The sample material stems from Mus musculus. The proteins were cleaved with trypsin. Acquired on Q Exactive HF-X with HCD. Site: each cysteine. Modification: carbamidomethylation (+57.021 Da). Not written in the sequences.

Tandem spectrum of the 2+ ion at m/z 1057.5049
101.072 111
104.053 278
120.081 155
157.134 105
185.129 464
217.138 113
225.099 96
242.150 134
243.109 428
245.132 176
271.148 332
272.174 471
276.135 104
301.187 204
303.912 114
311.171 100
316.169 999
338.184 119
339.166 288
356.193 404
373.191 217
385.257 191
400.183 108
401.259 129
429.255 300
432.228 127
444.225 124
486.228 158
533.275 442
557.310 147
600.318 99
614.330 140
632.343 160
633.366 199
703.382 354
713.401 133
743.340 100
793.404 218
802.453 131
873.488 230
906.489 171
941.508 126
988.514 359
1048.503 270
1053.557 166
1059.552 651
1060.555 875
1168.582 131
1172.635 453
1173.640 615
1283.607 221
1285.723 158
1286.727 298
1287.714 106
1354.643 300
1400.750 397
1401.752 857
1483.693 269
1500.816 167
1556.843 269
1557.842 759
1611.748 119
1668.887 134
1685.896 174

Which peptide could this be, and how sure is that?
QNLFQEADDFLCTFLPR - firm

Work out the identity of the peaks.
101.07 [a1+], 120.08 [F immonium], 225.10 [b2-H2O+], 243.11 [b2+], 272.17 [y2+], 338.18 [b3-H2O+], 339.17 [b3-NH3+], 356.19 [b3+], 385.26 [y3+], 633.37 [y5+], 743.34 [b6-NH3+], 793.40 [y6+], 906.49 [y7+], 1048.50 [parent-H2O++], 1053.56 [y8+], 1168.58 [y9+], 1283.61 [y10+], 1354.64 [y11+], 1483.69 [y12+], 1611.75 [y13+]